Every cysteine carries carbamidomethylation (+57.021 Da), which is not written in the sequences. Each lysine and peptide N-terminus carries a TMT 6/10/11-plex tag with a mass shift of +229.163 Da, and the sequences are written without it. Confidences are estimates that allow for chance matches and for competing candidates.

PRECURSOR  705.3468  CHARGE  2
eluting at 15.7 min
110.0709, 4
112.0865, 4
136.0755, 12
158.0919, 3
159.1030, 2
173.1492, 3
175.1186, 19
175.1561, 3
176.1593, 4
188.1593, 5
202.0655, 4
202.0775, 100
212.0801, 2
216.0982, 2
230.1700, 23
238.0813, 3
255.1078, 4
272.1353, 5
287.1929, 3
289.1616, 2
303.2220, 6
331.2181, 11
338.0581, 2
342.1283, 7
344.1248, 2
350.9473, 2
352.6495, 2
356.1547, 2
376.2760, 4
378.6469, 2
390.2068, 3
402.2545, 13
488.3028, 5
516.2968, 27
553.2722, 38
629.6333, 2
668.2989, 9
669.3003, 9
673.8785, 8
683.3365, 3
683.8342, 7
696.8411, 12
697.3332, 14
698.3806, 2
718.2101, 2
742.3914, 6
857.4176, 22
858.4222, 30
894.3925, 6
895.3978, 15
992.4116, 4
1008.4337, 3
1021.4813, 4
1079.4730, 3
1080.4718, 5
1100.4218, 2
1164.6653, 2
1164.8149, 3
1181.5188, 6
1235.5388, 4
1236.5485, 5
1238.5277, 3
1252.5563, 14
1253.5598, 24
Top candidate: TANPEDYTNR 99%
PTMs: only the fixed ones; Elemental formula: C56[13C]4H93N16[15N]O22; Monoisotopic mass: 1408.6786 Da; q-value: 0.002; Precursor neutral mass: 1408.679 Da; Order not shown by the fragments: P4-E5
Peak annotations:
553.27  y4
516.30  b3
230.17  intact tag
857.42  b6
175.12  y1
402.25  b2
136.08  imm Y
331.22  b1
668.30  y5
342.13  int(PED)
894.39  y7
742.39  b5
303.22  a1
272.14  y2-NH3
488.30  a3
112.09  imm R-NH3
158.09  y1-NH3
390.21  y3
1079.47  y9
1008.43  y8
289.16  y2

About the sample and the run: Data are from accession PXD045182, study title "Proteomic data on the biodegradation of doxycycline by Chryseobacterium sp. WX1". This one is from Chryseobacterium sp. P567. Protein cleavage by trypsin. The peptide ions were fragmented by HCD; the mass spectrometer was Orbitrap Exploris 480.